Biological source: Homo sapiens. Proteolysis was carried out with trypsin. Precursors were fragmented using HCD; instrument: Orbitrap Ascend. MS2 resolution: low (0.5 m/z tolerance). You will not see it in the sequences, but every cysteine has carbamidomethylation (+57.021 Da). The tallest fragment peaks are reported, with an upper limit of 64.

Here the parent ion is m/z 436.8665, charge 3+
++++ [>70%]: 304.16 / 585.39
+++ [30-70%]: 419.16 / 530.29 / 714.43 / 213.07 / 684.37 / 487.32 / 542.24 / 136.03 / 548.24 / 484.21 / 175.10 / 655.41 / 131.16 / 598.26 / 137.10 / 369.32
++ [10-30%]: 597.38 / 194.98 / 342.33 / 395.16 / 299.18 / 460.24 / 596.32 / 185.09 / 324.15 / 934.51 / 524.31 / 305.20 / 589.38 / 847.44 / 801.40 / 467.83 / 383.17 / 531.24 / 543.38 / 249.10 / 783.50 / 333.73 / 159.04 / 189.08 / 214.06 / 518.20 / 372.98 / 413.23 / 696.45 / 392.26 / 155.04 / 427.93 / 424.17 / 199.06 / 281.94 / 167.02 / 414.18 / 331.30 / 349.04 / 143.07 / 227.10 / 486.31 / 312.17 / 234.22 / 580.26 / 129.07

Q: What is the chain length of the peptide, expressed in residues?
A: 11 amino acid residues.

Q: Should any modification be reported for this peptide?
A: Yes, specifically a heavy SILAC label on R11.

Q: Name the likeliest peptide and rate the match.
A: LCTSYSHSSTR[+10.0083] (0.99)

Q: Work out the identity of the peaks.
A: Y immonium (136.03), y1 (185.09), y5++ (299.18), b5-H2O++ (304.16), y7++ (424.17), y4 (460.24), y8++ (467.83), y9++ (518.20), y5 (597.38), y10++ (598.26), y6 (684.37), y7 (847.44), y8 (934.51)

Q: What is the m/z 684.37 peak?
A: At m/z 684.37 the ion is y6, which denotes the last 6 residues (SHSSTR), charge 1+.

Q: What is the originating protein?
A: Golgi SNAP receptor complex member 1 (GOSR1, O95249), residues 33 to 43.

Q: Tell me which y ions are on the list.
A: y1, y4, y5, y6, y7, y8, y9 and y10.